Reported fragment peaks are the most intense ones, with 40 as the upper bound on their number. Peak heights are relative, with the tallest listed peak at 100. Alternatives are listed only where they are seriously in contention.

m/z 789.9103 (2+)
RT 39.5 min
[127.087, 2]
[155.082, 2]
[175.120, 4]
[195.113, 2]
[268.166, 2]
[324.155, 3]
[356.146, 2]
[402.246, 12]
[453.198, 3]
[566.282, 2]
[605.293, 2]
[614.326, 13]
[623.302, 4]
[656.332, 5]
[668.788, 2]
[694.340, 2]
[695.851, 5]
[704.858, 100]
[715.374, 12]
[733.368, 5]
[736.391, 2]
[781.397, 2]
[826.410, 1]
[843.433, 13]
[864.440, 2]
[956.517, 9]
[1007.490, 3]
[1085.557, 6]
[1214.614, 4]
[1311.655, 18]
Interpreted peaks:
* 127.087 = int. GP-CO
* 155.082 = int. GP
* 175.120 = y1
* 195.113 = int. PP
* 268.166 = b3
* 324.155 = int. PPE
* 356.146 = int. PEE
* 402.246 = y4
* 453.198 = int. PPEE
* 566.282 = int. PPEEL
* 605.293 = b6-H2O
* 614.326 = y6
* 623.302 = b6
* 656.332 = y12^2
* 694.340 = int. PPEELQ
* 695.851 = y13-H2O^2
* 704.858 = y13^2
* 715.374 = y7
* 733.368 = y14^2
* 736.391 = b7
* 781.397 = precursor-NH3^2
* 826.410 = y8-NH3
* 843.433 = y8
* 864.440 = b8
* 956.517 = y9
* 1085.557 = y10
* 1311.655 = y12
Candidate: LGPPEELQTPDGAVR (prob. 99%)
PTMs: none
Molecular formula: C68H111N19O24
Intensity explained: 97%
Source protein: Tigger transposable element-derived protein 5 (TIGD5, Q53EQ6)
Location: 386-400
Protein's organism: Homo sapiens
Neutral mass: 1577.806 Da
Residues whose order the peaks leave open: P4-E5, P10-D11, G12-V14

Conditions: Organism of origin: Homo sapiens. Which fragmentation method? HCD.